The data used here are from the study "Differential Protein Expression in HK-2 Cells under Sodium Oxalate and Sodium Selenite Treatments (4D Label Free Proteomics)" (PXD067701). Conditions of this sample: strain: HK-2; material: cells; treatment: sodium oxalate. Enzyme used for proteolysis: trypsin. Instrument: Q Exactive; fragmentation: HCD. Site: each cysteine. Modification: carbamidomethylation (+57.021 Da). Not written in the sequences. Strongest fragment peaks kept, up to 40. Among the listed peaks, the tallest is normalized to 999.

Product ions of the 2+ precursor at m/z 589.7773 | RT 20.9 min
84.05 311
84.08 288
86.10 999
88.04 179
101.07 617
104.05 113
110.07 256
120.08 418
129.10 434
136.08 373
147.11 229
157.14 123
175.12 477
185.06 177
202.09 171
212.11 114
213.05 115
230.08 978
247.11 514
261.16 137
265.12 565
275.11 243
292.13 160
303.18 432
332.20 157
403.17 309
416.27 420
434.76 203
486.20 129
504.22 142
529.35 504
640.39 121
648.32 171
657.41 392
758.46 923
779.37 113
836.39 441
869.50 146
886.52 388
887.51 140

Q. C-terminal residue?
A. That is lysine (K).

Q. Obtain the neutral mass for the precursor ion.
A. 1177.540 Da, the result of (m/z minus 1.00728) times 2.

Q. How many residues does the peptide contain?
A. Its length is 11 residues.

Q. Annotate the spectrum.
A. 147.11: y1 | 261.16: y2 | 332.20: y3 | 648.32: y6 | 836.39: y8 | 230.08: b2 | 129.10: y1-H2O | 88.04: a1 | 202.09: a2 | 84.08: immonium K-NH3 | 86.10: immonium L/I | 104.05: immonium M

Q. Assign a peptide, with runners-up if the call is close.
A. DNIGMNAMANK
ID confidence: very strong
Close rivals: -

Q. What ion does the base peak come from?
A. m/z 86.10 is assigned as immonium L/I, that is, the immonium ion of leucine or isoleucine.

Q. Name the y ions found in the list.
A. y1, y2, y3, y6 and y8.